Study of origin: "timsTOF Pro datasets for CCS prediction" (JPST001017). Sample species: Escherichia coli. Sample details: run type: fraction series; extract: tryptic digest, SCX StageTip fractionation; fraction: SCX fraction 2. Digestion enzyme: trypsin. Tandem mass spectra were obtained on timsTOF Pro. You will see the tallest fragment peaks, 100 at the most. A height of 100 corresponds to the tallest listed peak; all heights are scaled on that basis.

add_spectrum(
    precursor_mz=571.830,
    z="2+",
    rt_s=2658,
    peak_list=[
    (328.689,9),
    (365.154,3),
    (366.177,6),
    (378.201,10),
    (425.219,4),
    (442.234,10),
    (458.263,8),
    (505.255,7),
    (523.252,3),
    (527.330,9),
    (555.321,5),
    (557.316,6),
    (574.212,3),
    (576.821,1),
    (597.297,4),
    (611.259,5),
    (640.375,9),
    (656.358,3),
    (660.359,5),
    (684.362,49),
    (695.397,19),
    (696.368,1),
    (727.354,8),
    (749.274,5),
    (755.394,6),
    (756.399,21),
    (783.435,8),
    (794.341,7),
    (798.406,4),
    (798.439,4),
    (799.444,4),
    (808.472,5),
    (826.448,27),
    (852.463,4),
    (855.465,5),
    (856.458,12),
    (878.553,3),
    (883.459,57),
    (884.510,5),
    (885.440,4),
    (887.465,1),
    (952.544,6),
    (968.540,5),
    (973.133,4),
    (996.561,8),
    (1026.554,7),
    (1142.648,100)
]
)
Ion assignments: y_9 at 887.465, b_4 at 442.234, b_5 at 555.321, b_6 at 684.362, b_7 at 755.394, b_7^2 at 378.201, b_8 at 826.448, b_9 at 883.459, b_10 at 996.561, y_10-17 at 1026.554, b_4-17 at 425.219, a_5 at 527.330, a_8 at 798.439, a_9 at 855.465, a_10 at 968.540, parent at 1142.648
Leading candidate: VRDALEAAGLK (99%)
Calculated mass: 1141.6455 Da; Cleavages seen: 8 of 10; From protein: Probable transcriptional regulatory protein YebC (yebC, P67176); Position in protein: 182-192; Taxon: Escherichia coli; Neutral mass: 1141.645 Da; Residues whose order the peaks leave open: V1-R2, D3-A4